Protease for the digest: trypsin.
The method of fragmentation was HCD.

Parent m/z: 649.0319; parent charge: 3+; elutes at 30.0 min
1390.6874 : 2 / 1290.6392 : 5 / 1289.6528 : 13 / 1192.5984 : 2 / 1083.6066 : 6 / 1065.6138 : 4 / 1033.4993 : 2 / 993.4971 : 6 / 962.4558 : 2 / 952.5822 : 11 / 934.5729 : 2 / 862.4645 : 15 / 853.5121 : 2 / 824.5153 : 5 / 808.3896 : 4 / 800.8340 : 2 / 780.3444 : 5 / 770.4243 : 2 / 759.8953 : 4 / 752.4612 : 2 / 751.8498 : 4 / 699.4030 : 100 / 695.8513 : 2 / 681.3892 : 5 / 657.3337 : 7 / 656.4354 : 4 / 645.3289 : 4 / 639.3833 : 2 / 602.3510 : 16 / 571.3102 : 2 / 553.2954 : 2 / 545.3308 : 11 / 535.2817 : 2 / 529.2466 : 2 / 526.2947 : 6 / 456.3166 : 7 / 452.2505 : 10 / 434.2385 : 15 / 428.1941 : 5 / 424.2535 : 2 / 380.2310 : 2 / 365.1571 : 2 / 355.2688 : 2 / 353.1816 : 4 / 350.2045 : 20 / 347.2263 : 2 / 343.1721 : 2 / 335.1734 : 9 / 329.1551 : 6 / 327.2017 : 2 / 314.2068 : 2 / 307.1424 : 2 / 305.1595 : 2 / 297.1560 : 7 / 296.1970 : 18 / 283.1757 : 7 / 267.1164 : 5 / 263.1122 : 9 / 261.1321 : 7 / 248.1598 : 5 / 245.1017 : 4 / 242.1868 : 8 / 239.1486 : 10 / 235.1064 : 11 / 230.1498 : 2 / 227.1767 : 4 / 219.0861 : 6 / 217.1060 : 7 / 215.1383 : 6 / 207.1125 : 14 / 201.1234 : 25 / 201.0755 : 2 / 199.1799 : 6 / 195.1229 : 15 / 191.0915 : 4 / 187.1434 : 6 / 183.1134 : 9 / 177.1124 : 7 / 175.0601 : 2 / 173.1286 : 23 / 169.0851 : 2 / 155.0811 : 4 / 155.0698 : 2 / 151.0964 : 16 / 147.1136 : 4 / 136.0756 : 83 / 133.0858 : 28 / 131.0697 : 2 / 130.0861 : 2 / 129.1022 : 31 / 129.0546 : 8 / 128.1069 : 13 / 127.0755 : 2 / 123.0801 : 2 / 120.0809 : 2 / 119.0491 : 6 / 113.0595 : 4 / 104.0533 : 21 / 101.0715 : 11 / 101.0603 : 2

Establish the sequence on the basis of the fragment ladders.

Precursor neutral mass is 1944.074 Da (m/z 649.0319, charge state 3+).

y-ion ladder, read starting at the C-terminus, from H2O plus a proton (19.018):
y1 147.1136: +128.0958 = K
y2 248.1598: +101.0462 = T
y3 347.2263: +99.0665 = V
y5 545.3308: +198.1045 = tentatively P + T, order unknown
y6 602.3510: +57.0202 = G
y7 699.4030: +97.0520 = P
y8 862.4645: +163.0615 = Y
y9 993.4971: +131.0326 = M
y11 1192.5984: +199.1013 = tentatively A + Q, order unknown
y12 1289.6528: +97.0544 = P
y13 1390.6874: +101.0346 = T
Between the last y ion and the whole peptide (MH+): 554.39 = an unread stretch

b series, read from the N-terminus, beginning at a proton (1.007):
b2 201.1234: +200.1161 = tentatively L/I + S, or T + V, order unknown
b3 314.2068: +113.0834 = L/I
b 656.4354: +342.2286 = an unread stretch
b 824.5153: +168.0799 = tentatively A + P, order unknown
b 952.5822: +128.0669 = Q
b 1083.6066: +131.0244 = M

Across the two ladders, b 314.2068 to the complement of y 1390.6874: 241.19 = tentatively K + L/I, order unknown
Across the two ladders, b 824.5153 to the complement of y 1192.5984: 71.03 = A

These steps get as far as [gap 200.1161]L[gap 241.19]TPAQMYPG[gap 198.1045]VTK, leaving the gaps open. Leu and Ile weigh the same, so both are written L.

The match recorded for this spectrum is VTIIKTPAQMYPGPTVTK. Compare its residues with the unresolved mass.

VT weighs 200.116, for the gap of 200.1161.
IK weighs 241.179, for the gap of 241.19.
PT weighs 198.100, for the gap of 198.1045.
The peptide's calculated mass is 1944.075 Da.

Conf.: near certain
Fragment matches:
imm Q	101.07
imm M	104.05
y1-H2O	129.10
y1-NH3	130.09
imm Y	136.08
y1	147.11
internal-PG	155.08
a2	173.13
b2-H2O	183.11
internal-TI-CO	187.14
internal-II-CO	199.18
b2	201.12
internal-TI	215.14
internal-II	227.18
y2-H2O	230.15
internal-IK	242.19
y2	248.16
b3-H2O	296.20
internal-PAQ	297.16
b3	314.21
internal-KTP	327.20
y3	347.23
y7 2+	350.20
internal-PGPT	353.18
internal-IIK	355.27
internal-PAQM	428.19
internal-PGPTV	452.25
internal-TIIK	456.32
y5	545.33
internal-PGPTVT	553.30
y6	602.35
y12 2+	645.33
b6	656.44
y7-H2O	681.39
y13 2+	695.85
y7	699.40
y14 2+	759.90
b8	824.52
y8	862.46
b9-H2O	934.57
b9	952.58
y9	993.50
b10-H2O	1065.61
b10	1083.61
y11	1192.60
y12	1289.65
y13	1390.69